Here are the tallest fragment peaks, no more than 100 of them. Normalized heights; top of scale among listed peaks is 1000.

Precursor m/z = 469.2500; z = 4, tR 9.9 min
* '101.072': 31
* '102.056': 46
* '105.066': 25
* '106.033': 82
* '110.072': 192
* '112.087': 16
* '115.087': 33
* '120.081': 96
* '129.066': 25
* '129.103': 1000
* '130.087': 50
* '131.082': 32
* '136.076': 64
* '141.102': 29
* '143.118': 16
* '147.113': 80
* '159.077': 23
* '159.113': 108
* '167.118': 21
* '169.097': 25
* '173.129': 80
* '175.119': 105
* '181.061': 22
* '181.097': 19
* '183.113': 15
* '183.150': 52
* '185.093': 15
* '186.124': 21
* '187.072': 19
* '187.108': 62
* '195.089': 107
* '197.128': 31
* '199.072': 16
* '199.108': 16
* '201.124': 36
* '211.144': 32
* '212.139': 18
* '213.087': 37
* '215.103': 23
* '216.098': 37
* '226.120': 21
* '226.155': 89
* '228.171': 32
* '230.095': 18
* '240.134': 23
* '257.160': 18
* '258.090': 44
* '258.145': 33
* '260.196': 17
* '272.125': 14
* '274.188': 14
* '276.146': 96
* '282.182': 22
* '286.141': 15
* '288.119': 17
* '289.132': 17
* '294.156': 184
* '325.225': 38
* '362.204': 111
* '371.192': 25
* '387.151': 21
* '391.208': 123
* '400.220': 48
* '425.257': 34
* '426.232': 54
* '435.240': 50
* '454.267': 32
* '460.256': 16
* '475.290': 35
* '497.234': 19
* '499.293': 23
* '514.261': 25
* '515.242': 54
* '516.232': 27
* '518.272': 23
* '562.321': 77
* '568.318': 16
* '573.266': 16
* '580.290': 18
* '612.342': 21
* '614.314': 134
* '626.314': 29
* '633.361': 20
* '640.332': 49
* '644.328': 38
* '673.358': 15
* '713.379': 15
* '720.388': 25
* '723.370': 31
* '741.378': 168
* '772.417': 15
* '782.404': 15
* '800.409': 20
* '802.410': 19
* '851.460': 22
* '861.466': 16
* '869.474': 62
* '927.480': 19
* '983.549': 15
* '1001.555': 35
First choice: HGVPPPC[+57.0215]KPLASASISQK, strong
Mods: carbamidomethylation on C7
Molecular formula: C82H136N24O24S
Theoretical neutral mass: 1872.9880 Da
Share of listed intensity explained: 45%
Species: Homo sapiens
Precursor neutral mass: 1872.971 Da
Residues whose order the peaks leave open: H1-G2, P5-K8, P9-A11
Labelled peaks: 129.10 [y1-H2O], 110.07 [imm. H], 294.16 [b3], 391.21 [b4], 362.20 [y3], 195.09 [b2], 276.15 [b3-H2O], 147.11 [y1], 562.32 [y5], 130.09 [y1-NH3], 1001.56 [y10], 475.29 [y4], 258.15 [y2-NH3], 101.07 [imm. Q], 720.39 [y7], 282.18 [internal PLA], 633.36 [y6], 800.41 [b16²⁺], 580.29 [internal PPPC[+57.0215]K], 257.16 [y2-H2O], 782.40 [y15-NH3²⁺], 983.55 [y10-H2O]

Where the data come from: Sample from Homo sapiens. Sample conditions: strain: ZR-75-1; material: cultured breast cancer cells; health: breast carcinoma cell line; method: label-free LC-MS/MS, Q Exactive. The digestion used trypsin. Note that fragmentation was by HCD.